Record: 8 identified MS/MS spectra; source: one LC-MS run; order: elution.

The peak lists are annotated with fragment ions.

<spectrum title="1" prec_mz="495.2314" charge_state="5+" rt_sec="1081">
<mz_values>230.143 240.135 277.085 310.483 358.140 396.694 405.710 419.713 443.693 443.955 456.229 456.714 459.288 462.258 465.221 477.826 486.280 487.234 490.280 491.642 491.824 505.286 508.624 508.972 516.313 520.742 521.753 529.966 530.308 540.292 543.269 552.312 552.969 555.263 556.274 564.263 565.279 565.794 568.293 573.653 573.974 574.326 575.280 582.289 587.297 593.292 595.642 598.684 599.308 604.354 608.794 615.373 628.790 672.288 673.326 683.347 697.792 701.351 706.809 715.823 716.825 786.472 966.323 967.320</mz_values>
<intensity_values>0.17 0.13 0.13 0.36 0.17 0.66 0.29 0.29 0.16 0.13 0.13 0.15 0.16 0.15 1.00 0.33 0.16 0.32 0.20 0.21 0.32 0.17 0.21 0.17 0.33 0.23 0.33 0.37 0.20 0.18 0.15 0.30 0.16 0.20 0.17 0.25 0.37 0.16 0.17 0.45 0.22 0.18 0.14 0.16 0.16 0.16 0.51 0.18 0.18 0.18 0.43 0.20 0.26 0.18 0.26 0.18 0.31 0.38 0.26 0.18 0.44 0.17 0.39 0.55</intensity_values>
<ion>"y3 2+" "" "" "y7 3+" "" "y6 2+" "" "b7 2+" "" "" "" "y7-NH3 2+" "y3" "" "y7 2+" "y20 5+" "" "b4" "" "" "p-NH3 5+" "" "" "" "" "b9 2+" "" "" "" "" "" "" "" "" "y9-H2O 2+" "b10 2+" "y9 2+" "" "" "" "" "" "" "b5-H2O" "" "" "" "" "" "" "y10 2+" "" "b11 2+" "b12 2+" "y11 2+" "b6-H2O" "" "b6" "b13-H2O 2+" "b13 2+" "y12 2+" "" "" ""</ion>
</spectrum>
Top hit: SQRDLTHSDSESSLHMSDRQR, near certain
PTMs: none | From protein: Stromal interaction molecule 1 (STIM1, Q13586) | Measured neutral mass: 2471.121 Da

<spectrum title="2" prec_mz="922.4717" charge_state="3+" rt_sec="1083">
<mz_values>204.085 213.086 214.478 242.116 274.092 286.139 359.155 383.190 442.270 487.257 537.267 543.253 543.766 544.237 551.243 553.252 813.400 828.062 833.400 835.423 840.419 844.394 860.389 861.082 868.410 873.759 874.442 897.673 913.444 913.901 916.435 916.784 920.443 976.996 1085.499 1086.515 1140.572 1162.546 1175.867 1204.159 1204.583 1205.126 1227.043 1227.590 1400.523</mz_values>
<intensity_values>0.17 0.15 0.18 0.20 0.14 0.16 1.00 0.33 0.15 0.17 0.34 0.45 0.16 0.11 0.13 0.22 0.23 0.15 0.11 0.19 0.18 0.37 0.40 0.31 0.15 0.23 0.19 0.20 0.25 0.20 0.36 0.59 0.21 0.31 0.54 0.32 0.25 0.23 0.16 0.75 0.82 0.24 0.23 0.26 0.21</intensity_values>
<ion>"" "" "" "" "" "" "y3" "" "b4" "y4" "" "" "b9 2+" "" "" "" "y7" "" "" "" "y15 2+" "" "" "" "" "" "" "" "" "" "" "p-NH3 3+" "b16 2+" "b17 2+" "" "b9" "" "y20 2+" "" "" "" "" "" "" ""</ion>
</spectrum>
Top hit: AIKEEEEEKGKPRGEEIPTQKPDQ, very likely
PTMs: none | From protein: cGMP-inhibited 3',5'-cyclic phosphodiesterase 3A (PDE3A, Q14432) | Measured neutral mass: 2764.393 Da

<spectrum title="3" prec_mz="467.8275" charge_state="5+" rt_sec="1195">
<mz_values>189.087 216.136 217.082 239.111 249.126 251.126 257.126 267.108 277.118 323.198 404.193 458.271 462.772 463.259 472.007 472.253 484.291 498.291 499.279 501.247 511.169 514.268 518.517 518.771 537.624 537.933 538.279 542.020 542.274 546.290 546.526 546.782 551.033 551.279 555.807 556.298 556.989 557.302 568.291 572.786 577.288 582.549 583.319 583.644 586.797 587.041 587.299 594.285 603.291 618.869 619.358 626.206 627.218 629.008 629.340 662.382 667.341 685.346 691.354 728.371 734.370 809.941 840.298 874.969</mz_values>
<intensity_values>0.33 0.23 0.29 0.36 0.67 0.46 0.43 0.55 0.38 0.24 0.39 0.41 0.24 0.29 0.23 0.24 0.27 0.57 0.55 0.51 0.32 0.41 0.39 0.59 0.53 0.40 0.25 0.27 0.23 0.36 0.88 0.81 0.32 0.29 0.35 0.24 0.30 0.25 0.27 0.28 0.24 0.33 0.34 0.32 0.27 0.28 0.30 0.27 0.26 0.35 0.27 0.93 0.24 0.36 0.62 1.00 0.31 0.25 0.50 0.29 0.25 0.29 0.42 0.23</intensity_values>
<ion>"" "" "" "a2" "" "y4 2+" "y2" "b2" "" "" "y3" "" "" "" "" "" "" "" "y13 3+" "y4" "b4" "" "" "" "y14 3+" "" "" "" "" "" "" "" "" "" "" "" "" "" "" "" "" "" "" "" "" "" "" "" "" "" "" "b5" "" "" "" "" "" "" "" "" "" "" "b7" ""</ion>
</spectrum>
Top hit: HEEDDVDVRPARKSEAPFTH, very likely
PTMs: none | From protein: Nexilin (NEXN, Q0ZGT2) | Measured neutral mass: 2334.101 Da

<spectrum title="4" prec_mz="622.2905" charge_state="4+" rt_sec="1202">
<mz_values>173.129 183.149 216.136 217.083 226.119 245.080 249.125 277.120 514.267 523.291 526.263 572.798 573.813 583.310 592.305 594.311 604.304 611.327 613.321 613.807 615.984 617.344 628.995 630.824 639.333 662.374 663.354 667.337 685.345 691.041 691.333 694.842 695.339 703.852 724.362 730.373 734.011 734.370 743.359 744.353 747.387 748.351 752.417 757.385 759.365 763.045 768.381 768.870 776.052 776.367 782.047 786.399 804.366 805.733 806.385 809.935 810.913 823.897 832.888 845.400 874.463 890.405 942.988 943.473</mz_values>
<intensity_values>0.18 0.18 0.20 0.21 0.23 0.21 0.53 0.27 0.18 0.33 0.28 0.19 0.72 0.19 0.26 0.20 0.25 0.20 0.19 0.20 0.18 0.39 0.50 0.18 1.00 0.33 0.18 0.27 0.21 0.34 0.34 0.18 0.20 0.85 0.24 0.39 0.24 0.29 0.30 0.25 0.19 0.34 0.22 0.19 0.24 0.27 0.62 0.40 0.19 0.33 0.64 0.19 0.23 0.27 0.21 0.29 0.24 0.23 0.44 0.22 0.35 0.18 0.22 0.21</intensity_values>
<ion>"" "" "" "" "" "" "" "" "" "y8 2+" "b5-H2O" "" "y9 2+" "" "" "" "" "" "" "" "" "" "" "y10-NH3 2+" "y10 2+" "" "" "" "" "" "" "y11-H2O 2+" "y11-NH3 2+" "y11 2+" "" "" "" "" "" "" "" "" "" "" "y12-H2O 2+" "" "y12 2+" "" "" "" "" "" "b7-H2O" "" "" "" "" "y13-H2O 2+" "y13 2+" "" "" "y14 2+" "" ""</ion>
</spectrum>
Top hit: ETKGQYDEEEMTMQQAKRRQ, very likely
PTMs: none | From protein: Desmoglein-3 (DSG3, P32926) | Measured neutral mass: 2485.133 Da

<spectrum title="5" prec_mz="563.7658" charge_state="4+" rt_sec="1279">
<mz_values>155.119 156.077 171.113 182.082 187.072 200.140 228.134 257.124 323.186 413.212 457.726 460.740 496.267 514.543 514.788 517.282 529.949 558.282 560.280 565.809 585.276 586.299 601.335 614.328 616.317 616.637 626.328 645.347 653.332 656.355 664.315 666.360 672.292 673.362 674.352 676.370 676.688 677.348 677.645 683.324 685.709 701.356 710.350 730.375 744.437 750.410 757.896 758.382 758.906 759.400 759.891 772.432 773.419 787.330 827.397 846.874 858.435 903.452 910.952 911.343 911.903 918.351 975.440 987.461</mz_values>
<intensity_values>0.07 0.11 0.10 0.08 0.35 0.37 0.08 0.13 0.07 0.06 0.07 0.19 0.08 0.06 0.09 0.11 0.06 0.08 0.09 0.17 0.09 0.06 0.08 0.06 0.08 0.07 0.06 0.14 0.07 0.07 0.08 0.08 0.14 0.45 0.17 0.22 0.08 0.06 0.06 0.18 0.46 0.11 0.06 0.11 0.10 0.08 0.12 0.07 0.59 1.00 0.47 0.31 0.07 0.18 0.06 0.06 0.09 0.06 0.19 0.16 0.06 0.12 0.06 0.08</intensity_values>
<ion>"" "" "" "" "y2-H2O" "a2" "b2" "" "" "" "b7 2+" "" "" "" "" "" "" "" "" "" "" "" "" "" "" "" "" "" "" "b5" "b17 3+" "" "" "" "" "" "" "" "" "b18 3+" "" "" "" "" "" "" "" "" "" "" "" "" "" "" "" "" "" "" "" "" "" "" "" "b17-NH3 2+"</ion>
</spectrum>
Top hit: NIKYHEEFEKSRMGPSGGEG, very likely
PTMs: none | From protein: LIM and SH3 domain protein 1 (LASP1, Q14847) | Measured neutral mass: 2251.034 Da

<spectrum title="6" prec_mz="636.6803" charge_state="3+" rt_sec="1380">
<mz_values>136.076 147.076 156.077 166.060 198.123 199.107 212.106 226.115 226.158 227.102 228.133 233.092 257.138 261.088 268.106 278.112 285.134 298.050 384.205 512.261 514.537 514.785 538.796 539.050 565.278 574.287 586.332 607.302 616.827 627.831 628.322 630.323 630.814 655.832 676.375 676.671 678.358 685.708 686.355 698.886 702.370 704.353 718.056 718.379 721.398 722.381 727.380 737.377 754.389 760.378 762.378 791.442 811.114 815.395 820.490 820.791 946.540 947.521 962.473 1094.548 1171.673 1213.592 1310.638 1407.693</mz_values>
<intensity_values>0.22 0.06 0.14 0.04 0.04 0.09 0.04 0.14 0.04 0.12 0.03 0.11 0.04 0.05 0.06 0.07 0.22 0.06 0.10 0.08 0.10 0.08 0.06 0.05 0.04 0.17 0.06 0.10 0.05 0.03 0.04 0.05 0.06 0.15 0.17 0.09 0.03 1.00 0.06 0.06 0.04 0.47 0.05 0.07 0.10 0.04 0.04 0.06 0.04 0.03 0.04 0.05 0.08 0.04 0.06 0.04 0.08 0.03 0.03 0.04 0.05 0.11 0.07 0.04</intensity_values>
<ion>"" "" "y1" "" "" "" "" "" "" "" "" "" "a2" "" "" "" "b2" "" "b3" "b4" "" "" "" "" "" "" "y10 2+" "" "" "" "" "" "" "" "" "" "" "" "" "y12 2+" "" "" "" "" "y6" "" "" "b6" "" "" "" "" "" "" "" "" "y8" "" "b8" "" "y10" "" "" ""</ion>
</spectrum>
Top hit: FHVQPQPQPKPQVQLH, very likely
PTMs: none | From protein: Zyxin (ZYX, Q15942) | Measured neutral mass: 1907.019 Da

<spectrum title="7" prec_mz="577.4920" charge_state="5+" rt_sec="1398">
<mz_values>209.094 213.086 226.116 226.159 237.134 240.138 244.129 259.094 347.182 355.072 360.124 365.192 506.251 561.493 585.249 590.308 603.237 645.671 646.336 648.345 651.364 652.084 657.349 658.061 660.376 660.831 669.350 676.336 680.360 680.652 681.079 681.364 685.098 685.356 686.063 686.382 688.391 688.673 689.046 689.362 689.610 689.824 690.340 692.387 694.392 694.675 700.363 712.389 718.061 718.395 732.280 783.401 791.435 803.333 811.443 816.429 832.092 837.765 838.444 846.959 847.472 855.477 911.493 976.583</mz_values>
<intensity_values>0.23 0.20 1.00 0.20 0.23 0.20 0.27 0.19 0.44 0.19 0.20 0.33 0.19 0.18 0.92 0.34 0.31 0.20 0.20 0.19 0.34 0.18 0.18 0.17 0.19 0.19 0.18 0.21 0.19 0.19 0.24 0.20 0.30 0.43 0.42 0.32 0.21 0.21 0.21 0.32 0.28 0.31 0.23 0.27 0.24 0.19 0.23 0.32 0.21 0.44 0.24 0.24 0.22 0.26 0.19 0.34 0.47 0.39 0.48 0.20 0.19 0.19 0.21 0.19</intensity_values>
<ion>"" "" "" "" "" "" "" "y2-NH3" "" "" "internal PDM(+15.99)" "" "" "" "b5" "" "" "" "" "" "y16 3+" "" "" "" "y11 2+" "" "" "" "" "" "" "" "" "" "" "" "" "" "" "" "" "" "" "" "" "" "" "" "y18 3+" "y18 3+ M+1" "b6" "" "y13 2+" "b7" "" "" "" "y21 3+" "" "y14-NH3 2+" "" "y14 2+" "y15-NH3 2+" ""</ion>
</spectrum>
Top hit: (+42.01)-SDKPDM(+15.99)AEIEKFDKSKLKKTETQE, very likely
PTMs: acetylation on the N-terminus and oxidation on M6 | From protein: Thymosin beta-4 (TMSB4X, P62328) | Measured neutral mass: 2882.424 Da

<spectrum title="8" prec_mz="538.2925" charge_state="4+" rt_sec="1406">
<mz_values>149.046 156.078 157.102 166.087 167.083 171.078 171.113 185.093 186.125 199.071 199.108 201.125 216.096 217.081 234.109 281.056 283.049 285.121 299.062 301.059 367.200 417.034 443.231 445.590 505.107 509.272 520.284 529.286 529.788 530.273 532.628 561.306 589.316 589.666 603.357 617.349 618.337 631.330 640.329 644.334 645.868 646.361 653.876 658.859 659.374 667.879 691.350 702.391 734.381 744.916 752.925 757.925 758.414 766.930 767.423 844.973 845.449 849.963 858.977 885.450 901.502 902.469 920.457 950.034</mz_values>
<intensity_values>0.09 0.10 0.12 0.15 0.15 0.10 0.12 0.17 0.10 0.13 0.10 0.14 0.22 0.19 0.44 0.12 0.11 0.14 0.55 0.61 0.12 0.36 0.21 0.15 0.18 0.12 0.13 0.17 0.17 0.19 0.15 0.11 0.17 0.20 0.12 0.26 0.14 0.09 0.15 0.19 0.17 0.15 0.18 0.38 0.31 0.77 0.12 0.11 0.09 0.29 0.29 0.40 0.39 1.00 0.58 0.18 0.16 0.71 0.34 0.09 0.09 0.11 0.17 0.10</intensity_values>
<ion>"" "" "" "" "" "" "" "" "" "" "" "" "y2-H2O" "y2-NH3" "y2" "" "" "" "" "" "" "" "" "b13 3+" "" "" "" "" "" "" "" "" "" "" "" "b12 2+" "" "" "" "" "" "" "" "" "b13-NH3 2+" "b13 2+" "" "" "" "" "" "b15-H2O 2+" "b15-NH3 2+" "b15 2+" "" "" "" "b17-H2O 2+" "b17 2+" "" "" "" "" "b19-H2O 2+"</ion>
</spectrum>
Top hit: RPPHGPPRPGALTPTPSLSSQ, very likely
PTMs: none | From protein: Endothelial cell-selective adhesion molecule (ESAM, Q96AP7) | Measured neutral mass: 2149.141 Da

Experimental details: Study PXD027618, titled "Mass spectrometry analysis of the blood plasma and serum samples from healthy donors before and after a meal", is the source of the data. The sample originates from Homo sapiens. Recorded for this sample: material: blood serum; clinical group: healthy; extract: endogenous peptides (below 10 kDa ultrafiltrate, C18 desalted). Note that the peptides were measured with no protease digestion. Instrument = Q Exactive HF.